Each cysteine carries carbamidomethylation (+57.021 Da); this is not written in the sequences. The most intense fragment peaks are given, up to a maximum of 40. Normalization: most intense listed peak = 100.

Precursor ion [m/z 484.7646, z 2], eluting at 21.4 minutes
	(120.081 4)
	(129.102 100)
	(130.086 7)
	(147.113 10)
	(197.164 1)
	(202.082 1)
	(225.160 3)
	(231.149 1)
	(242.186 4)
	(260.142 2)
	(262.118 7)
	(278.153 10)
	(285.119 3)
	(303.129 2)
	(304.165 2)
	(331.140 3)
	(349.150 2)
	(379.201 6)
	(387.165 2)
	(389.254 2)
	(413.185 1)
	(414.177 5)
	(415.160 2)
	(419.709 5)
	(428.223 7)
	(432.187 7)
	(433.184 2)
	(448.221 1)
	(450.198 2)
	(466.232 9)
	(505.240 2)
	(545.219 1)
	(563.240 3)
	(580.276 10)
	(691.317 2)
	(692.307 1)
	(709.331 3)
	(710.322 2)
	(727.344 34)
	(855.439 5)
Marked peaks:
| m/z | ion |
|---|---|
| 120.081 | imm(F) |
| 129.102 | y1-H2O |
| 130.086 | y1-NH3 |
| 147.113 | y1 |
| 202.082 | NS internal |
| 225.160 | b2-NH3 |
| 242.186 | b2 |
| 260.142 | y2-H2O |
| 262.118 | FN internal |
| 278.153 | y2 |
| 285.119 | NST-H2O internal |
| 303.129 | NST internal |
| 331.140 | FNS-H2O internal |
| 349.150 | FNS internal |
| 379.201 | y3 |
| 389.254 | b3 |
| 419.709 | y7-NH3^2+ |
| 428.223 | y7^2+ |
| 448.221 | y4-H2O |
| 450.198 | FNST internal |
| 466.232 | y4 |
| 580.276 | y5 |
| 709.331 | y6-H2O |
| 710.322 | y6-NH3 |
| 727.344 | y6 |
| 855.439 | y7 |
Candidates:
1. LKFNSTMK | very strong
PTMs: none
Elemental formula: C43H73N11O12S
Theoretical neutral mass: 967.5161 Da
Observed mass: 967.515 Da

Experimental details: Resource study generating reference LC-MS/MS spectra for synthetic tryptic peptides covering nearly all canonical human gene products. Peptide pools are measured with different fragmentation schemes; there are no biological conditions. Recorded for this sample: run type: standard. Fragmentation used: HCD. These are synthetic peptides, not a digest.